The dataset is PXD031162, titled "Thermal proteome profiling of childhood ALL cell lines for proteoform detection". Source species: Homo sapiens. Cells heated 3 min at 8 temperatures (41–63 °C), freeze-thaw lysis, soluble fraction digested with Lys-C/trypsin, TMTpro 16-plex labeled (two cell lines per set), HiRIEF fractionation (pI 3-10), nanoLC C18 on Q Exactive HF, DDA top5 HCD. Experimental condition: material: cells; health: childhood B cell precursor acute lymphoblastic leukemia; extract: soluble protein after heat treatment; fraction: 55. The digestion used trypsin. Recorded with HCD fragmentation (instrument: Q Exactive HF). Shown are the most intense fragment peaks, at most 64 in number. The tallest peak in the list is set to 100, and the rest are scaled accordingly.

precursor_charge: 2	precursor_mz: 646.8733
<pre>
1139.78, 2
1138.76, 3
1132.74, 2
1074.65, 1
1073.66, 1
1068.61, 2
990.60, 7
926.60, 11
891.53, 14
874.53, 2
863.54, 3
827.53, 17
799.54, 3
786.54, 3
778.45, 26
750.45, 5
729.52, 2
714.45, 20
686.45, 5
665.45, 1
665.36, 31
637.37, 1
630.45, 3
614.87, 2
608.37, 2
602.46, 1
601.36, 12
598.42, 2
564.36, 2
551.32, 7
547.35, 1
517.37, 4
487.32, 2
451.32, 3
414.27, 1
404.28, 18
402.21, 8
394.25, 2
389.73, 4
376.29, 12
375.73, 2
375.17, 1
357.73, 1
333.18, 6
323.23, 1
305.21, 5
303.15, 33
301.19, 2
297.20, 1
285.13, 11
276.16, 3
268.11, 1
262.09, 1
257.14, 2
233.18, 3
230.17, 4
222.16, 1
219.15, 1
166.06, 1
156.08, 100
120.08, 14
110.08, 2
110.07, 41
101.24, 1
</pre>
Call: (tmtpro)-VM(ox)NLIVFH, probability 99%
Mods: a TMTpro tag on the N-terminus and oxidation on M2; Elemental formula: C54[13C]7H98N12[15N]2O14S; Calculated monoisotopic mass: 1291.7283 Da; Precursor mass error: +2.9 ppm; Matched intensity: 83%; Species: Homo sapiens; Order not shown by the fragments: none
Fragment assignments: 156.08 is y1+, 303.15 is y2+, 402.21 is y3+, 404.28 is b1+, 551.32 is b2+, 665.36 is b3+, 778.45 is b4+, 891.53 is b5+, 990.60 is b6+, 285.13 is y2-H2O+, 487.32 is b2-CH4SO+, 601.36 is b3-CH4SO+, 714.45 is b4-CH4SO+, 827.53 is b5-CH4SO+, 926.60 is b6-CH4SO+, 1073.66 is b7-CH4SO+, 376.29 is a1+, 637.37 is a3+, 750.45 is a4+, 863.54 is a5+, 614.87 is parent-CH4SO++, 262.09 is internal M(ox)N, 375.17 is internal M(ox)NL, 110.07 is immonium H, 120.08 is immonium F, 305.21 is tag ion